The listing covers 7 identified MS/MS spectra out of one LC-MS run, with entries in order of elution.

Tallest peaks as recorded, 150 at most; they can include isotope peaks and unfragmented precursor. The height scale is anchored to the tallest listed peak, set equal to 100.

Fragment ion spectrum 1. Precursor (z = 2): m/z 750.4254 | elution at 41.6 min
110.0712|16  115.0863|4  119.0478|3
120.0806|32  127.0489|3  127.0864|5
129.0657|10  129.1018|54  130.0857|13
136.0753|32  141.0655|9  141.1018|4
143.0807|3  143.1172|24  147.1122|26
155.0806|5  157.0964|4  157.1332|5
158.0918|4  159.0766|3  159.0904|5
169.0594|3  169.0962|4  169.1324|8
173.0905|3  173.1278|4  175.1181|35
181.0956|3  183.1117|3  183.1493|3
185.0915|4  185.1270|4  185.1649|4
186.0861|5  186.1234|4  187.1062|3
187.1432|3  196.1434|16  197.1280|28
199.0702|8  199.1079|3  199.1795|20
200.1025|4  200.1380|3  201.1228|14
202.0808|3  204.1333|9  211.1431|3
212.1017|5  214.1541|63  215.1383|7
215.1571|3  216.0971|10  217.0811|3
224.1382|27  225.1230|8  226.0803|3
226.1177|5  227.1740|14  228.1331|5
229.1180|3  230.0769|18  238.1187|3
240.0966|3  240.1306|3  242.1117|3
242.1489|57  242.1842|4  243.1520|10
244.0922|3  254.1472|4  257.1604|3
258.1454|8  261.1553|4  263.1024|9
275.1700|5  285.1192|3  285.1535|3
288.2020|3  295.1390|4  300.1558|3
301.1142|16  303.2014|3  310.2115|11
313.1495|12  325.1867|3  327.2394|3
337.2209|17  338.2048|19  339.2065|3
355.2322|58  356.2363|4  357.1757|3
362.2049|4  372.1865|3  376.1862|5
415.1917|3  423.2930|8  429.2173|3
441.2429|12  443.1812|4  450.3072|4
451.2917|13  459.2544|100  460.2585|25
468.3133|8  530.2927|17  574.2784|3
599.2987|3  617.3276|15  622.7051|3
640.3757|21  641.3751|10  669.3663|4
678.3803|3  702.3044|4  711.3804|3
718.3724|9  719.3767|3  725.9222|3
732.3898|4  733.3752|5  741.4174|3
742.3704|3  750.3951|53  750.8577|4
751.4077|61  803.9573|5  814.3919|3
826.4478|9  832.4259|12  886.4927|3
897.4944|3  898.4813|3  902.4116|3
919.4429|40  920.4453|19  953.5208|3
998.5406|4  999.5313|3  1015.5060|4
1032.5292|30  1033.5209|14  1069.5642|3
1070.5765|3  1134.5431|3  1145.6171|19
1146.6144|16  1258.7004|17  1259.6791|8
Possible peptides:
1) QLIILSNTSAPSQK (almost certain, 99%)
Molecular formula: C65H114N18O22; Calculated monoisotopic mass: 1498.8355 Da; Precursor error: +0.5 ppm; Matched intensity: 55%; Bond coverage: 12 of 13; Measured neutral mass: 1498.836 Da; Stretches of unproven order: Q1-L2
Ions assigned:
147.1122: y1
275.1700: y2
362.2049: y3
459.2544: y4
530.2927: y5
617.3276: y6
718.3724: y7
832.4259: y8
919.4429: y9
1032.5292: y10
1145.6171: y11
1258.7004: y12
242.1489: b2
355.2322: b3
468.3133: b4
129.1018: y1-H2O
130.0857: y1-NH3
257.1604: y2-H2O
258.1454: y2-NH3
441.2429: y4-H2O
814.3919: y8-H2O
902.4116: y9-NH3
1015.5060: y10-NH3
224.1382: b2-H2O
225.1230: b2-NH3
337.2209: b3-H2O
338.2048: b3-NH3
450.3072: b4-H2O
451.2917: b4-NH3
953.5208: b9-NH3
214.1541: a2
327.2394: a3
741.4174: precursor-H2O 2+
141.0655: internal-SA-H2O
141.1018: internal-AP-CO
157.0964: internal-PS-CO
159.0766: internal-SA
169.0962: internal-AP
173.1278: internal-LS-CO
183.1117: internal-LS-H2O
185.0915: internal-PS
199.1795: internal-LI-CO
201.1228: internal-LS
202.0808: internal-SN
216.0971: internal-NT
227.1740: internal-LI
295.1390: internal-PSQ-H2O
313.1495: internal-PSQ
357.1757: internal-TSAP
215.1571: a2 isotope
243.1520: b2 isotope
339.2065: b3-NH3 isotope
356.2363: b3 isotope
460.2585: y4 isotope
719.3767: y7 isotope
920.4453: y9 isotope
1146.6144: y11 isotope

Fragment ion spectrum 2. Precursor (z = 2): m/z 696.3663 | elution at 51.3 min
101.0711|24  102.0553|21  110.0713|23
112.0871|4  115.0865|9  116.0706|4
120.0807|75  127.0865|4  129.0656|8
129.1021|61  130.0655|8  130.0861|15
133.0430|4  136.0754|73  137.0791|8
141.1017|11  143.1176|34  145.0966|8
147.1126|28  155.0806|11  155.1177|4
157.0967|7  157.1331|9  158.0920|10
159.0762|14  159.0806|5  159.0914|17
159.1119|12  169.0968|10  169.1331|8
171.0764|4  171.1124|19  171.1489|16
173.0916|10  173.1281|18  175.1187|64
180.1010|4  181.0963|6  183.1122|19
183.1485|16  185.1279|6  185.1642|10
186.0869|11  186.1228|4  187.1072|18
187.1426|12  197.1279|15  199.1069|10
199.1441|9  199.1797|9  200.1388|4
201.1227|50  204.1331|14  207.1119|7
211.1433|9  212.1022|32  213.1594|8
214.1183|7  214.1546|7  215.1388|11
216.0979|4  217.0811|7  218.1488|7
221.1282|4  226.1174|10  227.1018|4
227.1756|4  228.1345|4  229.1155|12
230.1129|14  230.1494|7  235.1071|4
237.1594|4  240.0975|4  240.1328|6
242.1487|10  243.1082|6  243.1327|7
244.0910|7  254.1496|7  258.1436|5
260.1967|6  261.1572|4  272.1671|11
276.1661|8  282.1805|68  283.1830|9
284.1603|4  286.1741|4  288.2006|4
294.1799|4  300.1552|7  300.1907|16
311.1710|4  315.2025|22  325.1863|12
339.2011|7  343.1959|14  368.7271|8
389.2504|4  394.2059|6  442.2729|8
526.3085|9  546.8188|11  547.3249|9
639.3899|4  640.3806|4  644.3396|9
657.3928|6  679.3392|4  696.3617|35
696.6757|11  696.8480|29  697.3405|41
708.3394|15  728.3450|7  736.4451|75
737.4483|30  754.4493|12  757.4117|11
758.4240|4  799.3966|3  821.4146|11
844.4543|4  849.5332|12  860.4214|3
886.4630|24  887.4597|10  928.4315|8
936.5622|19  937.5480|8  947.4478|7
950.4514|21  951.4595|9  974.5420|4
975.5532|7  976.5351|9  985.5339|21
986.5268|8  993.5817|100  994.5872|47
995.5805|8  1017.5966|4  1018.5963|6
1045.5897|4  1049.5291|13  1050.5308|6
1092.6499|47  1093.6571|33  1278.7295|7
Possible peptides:
1) ATGLVEISDM[Oxidation]LAR (almost certain, 99%)
Molecular formula: C58H102N16O21S; Calculated monoisotopic mass: 1390.7126 Da; Precursor error: +3.9 ppm; Matched intensity: 19%; Bond coverage: 8 of 12; Measured neutral mass: 1390.718 Da; Stretches of unproven order: A1-T2, S8-D9, M10-A12
Ions assigned:
175.1187: y1
708.3394: y6
821.4146: y7
950.4514: y8
1049.5291: y9
173.0916: b2
230.1129: b3
343.1959: b4
442.2729: b5
886.4630: b9
158.0920: y1-NH3
985.5339: y9-CH4SO
155.0806: b2-H2O
212.1022: b3-H2O
325.1863: b4-H2O
145.0966: a2
315.2025: a4
696.3617: precursor 2+
102.0553: Imm-E
112.0871: Imm-R-NH3
887.4597: b9 isotope
951.4595: y8 isotope
1050.5308: y9 isotope

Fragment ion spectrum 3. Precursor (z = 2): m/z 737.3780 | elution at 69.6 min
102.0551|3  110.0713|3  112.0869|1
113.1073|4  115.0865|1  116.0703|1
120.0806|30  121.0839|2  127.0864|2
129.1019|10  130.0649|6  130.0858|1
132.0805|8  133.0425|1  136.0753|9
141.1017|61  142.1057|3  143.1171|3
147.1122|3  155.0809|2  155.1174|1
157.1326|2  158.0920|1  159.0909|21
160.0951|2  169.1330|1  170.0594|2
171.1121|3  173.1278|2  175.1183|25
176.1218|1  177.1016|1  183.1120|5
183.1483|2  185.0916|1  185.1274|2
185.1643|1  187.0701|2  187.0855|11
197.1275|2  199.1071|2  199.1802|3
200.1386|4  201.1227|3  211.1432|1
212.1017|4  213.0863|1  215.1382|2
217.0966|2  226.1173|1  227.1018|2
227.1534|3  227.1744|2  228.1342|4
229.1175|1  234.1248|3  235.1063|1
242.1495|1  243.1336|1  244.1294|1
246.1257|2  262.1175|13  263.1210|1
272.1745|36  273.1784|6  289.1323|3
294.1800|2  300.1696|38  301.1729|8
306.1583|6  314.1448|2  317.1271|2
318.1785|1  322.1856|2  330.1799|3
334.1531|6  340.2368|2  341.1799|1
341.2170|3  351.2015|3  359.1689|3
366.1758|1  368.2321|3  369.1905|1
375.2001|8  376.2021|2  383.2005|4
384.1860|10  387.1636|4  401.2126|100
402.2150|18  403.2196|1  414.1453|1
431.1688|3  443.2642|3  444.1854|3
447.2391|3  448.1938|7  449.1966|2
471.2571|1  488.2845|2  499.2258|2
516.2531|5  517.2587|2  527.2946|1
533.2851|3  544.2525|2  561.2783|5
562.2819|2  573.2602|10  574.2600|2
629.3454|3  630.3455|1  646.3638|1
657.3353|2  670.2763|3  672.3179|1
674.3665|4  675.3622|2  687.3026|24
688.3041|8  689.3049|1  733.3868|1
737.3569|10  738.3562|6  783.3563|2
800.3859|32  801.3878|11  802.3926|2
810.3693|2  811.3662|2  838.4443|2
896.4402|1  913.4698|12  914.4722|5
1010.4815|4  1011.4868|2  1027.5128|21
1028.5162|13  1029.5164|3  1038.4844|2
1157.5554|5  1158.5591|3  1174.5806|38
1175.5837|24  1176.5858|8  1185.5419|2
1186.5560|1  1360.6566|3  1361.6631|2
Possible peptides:
1) IWFNLLNGDPER (almost certain, 99%)
Molecular formula: C68H100N18O19; Calculated monoisotopic mass: 1472.7412 Da; Precursor error: +0.2 ppm; Matched intensity: 70%; Bond coverage: 9 of 11; Measured neutral mass: 1472.741 Da; Stretches of unproven order: G8-D9, P10-E11
Ions assigned:
175.1183: y1
401.2126: y3
573.2602: y5
687.3026: y6
800.3859: y7
913.4698: y8
1027.5128: y9
1174.5806: y10
1360.6566: y11
300.1696: b2
447.2391: b3
561.2783: b4
674.3665: b5
158.0920: y1-NH3
383.2005: y3-H2O
384.1860: y3-NH3
670.2763: y6-NH3
783.3563: y7-NH3
896.4402: y8-NH3
1010.4815: y9-NH3
1157.5554: y10-NH3
672.3179: y11-NH3 2+
544.2525: b4-NH3
657.3353: b5-NH3
272.1745: a2
533.2851: a4
646.3638: a5
185.0916: internal-DP-CO
199.1071: internal-PE-CO
199.1802: internal-LL-CO
200.1386: internal-NL-CO
213.0863: internal-DP
227.1018: internal-PE
227.1744: internal-LL
228.1342: internal-NL
234.1248: internal-FN-CO
262.1175: internal-FN
306.1583: internal-WF-CO
334.1531: internal-WF
341.2170: internal-NLL
375.2001: internal-FNL
448.1938: internal-WFN
488.2845: internal-FNLL
102.0551: Imm-E
112.0869: Imm-R-NH3
120.0806: Imm-F
159.0909: Imm-W
121.0839: Imm-F isotope
160.0951: Imm-W isotope
176.1218: y1 isotope
263.1210: internal-FN isotope
273.1784: a2 isotope
301.1729: b2 isotope
376.2021: internal-FNL isotope
402.2150: y3 isotope
403.2196: y3 2nd isotope
449.1966: internal-WFN isotope
562.2819: b4 isotope
574.2600: y5 isotope
688.3041: y6 isotope
689.3049: y6 2nd isotope
801.3878: y7 isotope
802.3926: y7 2nd isotope
914.4722: y8 isotope
1011.4868: y9-NH3 isotope
1028.5162: y9 isotope
1029.5164: y9 2nd isotope
1158.5591: y10-NH3 isotope
1175.5837: y10 isotope
1176.5858: y10 2nd isotope
1361.6631: y11 isotope

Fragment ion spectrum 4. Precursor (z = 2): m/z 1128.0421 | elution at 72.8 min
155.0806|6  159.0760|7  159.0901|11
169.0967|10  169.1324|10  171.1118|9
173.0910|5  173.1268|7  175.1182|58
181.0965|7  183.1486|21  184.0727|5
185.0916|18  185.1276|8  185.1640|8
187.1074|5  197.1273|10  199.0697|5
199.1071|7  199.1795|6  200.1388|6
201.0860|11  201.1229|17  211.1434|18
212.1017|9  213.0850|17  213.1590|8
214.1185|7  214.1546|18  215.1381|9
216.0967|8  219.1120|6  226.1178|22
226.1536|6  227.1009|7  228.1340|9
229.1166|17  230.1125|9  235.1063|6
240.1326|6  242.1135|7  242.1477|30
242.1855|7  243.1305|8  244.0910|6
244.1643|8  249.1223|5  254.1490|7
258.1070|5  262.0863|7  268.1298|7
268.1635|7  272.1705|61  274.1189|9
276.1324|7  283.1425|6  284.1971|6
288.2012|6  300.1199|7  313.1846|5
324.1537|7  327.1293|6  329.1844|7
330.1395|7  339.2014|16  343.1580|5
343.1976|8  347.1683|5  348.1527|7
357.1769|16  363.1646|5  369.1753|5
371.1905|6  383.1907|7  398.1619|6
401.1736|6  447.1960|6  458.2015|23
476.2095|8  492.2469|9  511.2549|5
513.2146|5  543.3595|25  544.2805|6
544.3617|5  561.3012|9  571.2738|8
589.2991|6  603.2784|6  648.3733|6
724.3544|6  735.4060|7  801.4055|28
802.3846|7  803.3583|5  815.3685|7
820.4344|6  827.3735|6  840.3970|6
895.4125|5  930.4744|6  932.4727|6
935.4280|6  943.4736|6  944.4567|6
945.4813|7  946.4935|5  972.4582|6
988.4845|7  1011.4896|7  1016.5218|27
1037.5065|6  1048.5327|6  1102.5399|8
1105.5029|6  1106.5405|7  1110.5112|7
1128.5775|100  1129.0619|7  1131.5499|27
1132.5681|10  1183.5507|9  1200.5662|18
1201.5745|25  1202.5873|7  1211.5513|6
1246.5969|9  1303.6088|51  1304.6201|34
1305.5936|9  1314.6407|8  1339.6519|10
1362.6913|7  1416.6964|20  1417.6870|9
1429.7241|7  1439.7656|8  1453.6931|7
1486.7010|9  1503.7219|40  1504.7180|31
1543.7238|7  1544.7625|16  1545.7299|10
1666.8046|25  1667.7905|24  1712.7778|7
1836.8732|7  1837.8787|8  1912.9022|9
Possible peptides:
1) EAFAGLYSLGDDASAEDLAAIR (almost certain, 99%)
Molecular formula: C98H151N25O36; Calculated monoisotopic mass: 2254.0754 Da; Precursor error: -2.5 ppm; Matched intensity: 32%; Bond coverage: 15 of 21; Measured neutral mass: 2254.070 Da; Stretches of unproven order: E1-A2, S14-D17, L18-A20
Ions assigned:
175.1182: y1
288.2012: y2
543.3595: y5
945.4813: y9
1016.5218: y10
1131.5499: y11
1246.5969: y12
1303.6088: y13
1416.6964: y14
1503.7219: y15
1666.8046: y16
1836.8732: y18
201.0860: b2
348.1527: b3
476.2095: b5
589.2991: b6
1486.7010: y15-NH3
330.1395: b3-H2O
401.1736: b4-H2O
458.2015: b5-H2O
571.2738: b6-H2O
173.0910: a2
561.3012: a6
212.1017: internal-ASA-H2O
230.1125: internal-ASA
242.1477: internal-AGL
276.1324: internal-FAG
347.1683: internal-AFAG
371.1905: internal-DLAA
544.3617: y5 isotope
1304.6201: y13 isotope
1504.7180: y15 isotope
1837.8787: y18 isotope

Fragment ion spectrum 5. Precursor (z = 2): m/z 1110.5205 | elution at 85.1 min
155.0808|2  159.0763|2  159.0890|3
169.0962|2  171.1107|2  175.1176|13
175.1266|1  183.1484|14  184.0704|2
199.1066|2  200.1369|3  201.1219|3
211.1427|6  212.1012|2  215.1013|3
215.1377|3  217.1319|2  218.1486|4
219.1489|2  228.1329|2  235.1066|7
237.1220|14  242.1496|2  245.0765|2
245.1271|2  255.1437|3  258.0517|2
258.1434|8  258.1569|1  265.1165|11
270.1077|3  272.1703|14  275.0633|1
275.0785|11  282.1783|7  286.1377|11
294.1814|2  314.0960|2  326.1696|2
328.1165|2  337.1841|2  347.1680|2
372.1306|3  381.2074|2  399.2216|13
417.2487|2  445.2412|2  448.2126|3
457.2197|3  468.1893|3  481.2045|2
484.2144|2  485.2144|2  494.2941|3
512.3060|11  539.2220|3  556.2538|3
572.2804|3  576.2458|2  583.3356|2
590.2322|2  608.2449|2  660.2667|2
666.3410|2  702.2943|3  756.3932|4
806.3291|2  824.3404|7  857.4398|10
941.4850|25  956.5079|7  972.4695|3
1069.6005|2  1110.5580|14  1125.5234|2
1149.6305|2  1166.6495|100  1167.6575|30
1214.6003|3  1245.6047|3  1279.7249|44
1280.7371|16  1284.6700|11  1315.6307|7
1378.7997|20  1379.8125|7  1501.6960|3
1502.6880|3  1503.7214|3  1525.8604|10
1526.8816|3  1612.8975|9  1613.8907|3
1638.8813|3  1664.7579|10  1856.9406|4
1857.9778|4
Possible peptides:
1) C[Carbamidomethyl]NPIAYWTLEDTFDYIAK (almost certain, 99%)
Molecular formula: C103H146N22O31S; Calculated monoisotopic mass: 2219.0245 Da; Precursor error: +0.9 ppm; Matched intensity: 15%; Bond coverage: 12 of 17; Measured neutral mass: 2219.026 Da; Stretches of unproven order: C1-N2, L9-E10, F13-D14, Y15-I16, A17-K18
Ions assigned:
218.1486: y2
494.2941: y4
756.3932: y6
857.4398: y7
972.4695: y8
1214.6003: y10
1315.6307: y11
1501.6960: y12
1664.7579: y13
275.0785: b2
372.1306: b3
485.2144: b4
556.2538: b5
200.1369: y2-H2O
201.1219: y2-NH3
258.0517: b2-NH3
468.1893: b4-NH3
539.2220: b5-NH3
702.2943: b6-NH3
457.2197: a4
159.0890: Imm-W
1502.6880: y12 isotope

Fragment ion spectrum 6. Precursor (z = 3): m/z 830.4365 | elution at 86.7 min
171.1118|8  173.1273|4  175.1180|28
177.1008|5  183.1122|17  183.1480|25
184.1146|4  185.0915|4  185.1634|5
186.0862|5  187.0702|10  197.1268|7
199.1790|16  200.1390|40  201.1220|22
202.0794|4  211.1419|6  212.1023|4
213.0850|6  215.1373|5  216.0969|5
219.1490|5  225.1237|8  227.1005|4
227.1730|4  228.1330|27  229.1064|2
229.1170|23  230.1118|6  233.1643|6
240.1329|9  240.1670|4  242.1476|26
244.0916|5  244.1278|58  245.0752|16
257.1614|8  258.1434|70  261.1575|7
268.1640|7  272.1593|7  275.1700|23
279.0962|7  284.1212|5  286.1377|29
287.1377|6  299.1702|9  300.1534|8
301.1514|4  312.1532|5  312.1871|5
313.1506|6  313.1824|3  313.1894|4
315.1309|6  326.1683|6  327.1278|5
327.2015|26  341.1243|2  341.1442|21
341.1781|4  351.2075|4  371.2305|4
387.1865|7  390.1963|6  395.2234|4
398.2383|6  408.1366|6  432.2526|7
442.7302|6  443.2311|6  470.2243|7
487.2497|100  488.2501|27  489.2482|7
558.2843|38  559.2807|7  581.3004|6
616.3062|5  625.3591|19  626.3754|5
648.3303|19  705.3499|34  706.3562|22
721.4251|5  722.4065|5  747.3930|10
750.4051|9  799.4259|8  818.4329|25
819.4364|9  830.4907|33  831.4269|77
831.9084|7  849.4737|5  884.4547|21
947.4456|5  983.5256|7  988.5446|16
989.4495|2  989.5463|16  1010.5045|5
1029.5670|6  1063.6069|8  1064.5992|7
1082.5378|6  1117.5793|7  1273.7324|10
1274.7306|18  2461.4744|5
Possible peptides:
1) NLVANLLQYDEVEGIIFAPDQK (almost certain, 99%)
Molecular formula: C113H177N27O36; Calculated monoisotopic mass: 2488.2850 Da; Precursor error: +1.1 ppm; Matched intensity: 59%; Bond coverage: 13 of 21; Measured neutral mass: 2488.288 Da; Stretches of unproven order: N1-L2, N5-L6, L7-Y9, D10-V12, G14-I15, Q21-K22
Ions assigned:
275.1700: y2
390.1963: y3
487.2497: y4
244.1278: y4 2+
558.2843: y5
705.3499: y6
818.4329: y7
988.5446: y9
1117.5793: y10
228.1330: b2
327.2015: b3
398.2383: b4
625.3591: b6
1029.5670: b9
257.1614: y2-H2O
258.1434: y2-NH3
470.2243: y4-NH3
721.4251: b7-NH3
849.4737: b8-NH3
200.1390: a2
171.1118: internal-VA
185.0915: internal-PD-CO
186.0862: internal-AN
187.0702: internal-EG
199.1790: internal-LL-CO
201.1220: internal-EV-CO
213.0850: internal-PD
216.0969: internal-DQ-CO
227.1730: internal-LL
229.1170: internal-EV
233.1643: internal-IF-CO
244.0916: internal-DQ
245.0752: internal-DE
261.1575: internal-IF
279.0962: internal-YD
284.1212: internal-APD
286.1377: internal-VEG
299.1702: internal-ANL
300.1534: internal-EGI
341.1442: internal-PDQ
408.1366: internal-YDE
488.2501: y4 isotope
706.3562: y6 isotope
819.4364: y7 isotope
989.5463: y9 isotope
Likely also present: LQEGEEVFGVAHLFASFNDTFVHVTDLSGR, charge 4, m/z 831.16; its peaks: y1 175.1180, b2 242.1476, y4 432.2526, y6 648.3303, y7 747.3930, y8 884.4547, y9 983.5256, b9 989.4495

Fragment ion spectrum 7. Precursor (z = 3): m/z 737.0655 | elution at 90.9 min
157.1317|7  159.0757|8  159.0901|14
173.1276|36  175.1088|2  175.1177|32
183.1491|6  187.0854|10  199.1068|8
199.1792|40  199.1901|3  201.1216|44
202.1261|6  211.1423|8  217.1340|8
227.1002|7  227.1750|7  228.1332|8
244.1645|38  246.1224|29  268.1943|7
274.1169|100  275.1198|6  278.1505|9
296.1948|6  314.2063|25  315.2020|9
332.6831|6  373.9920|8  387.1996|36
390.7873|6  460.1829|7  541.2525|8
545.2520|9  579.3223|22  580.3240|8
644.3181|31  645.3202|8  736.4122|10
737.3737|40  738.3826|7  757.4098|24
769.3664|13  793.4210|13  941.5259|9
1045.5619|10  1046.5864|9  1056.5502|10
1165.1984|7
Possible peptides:
1) SWILPESLNLDALLVDDAPK (highly likely, 90%)
Molecular formula: C101H161N23O32; Calculated monoisotopic mass: 2208.1678 Da; Precursor error: +3.1 ppm; Matched intensity: 67%; Bond coverage: 9 of 19; Measured neutral mass: 2208.175 Da; Stretches of unproven order: S1-W2, L4-L10, A12-L13, P19-K20
Ions assigned:
244.1645: y2
315.2020: y3
545.2520: y5
644.3181: y6
757.4098: y7
941.5259: y9
1056.5502: y10
274.1169: b2
387.1996: b3
579.3223: b5-H2O
246.1224: a2
173.1276: internal-SL-CO
183.1491: internal-LP-CO
199.1068: internal-PE-CO
199.1792: internal-IL-CO
201.1216: internal-SL
211.1423: internal-LP
227.1002: internal-PE
227.1750: internal-IL
228.1332: internal-LN
159.0901: Imm-W
202.1261: internal-SL isotope
275.1198: b2 isotope
580.3240: b5-H2O isotope
645.3202: y6 isotope

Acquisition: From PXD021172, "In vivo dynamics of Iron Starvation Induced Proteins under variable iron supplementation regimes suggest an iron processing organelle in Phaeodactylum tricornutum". The sample was sourced from Phaeodactylum tricornutum. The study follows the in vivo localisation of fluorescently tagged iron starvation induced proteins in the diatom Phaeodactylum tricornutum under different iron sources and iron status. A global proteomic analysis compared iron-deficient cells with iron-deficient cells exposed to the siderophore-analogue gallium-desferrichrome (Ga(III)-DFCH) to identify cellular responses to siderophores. Recorded for this sample: material: cells. Protease for the digest: trypsin. Instrument = Q Exactive Plus.